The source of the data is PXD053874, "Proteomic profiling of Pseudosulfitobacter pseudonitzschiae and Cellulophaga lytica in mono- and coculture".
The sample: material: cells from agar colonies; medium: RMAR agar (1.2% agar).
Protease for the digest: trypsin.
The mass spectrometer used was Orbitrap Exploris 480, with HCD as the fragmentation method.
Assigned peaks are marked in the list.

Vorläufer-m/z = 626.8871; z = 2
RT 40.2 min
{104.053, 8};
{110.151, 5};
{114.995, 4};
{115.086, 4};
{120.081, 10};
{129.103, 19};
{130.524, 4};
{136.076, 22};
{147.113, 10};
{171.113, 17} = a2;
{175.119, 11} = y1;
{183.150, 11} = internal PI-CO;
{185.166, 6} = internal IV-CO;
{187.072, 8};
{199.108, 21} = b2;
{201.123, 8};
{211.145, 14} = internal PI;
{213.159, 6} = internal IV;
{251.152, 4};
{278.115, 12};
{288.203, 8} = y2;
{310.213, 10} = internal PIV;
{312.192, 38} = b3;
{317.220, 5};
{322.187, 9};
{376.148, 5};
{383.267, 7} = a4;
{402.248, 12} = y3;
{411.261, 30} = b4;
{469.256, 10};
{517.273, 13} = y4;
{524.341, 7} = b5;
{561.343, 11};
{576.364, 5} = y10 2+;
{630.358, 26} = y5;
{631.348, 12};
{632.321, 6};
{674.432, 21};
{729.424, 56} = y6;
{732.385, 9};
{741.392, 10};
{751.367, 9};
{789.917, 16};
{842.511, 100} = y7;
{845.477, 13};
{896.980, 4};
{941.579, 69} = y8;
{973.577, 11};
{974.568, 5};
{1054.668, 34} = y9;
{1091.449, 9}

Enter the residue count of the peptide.
Its length is 11 residues.

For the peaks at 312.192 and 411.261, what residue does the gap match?
They sit 99.069 apart, and that matches valine (V) (residue mass 99.068).

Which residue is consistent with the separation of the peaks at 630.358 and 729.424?
It works out to 99.066, which fits valine (V) (residue mass 99.068).

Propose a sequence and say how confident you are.
1. TPIVIVLDNIR (prob. 0.99)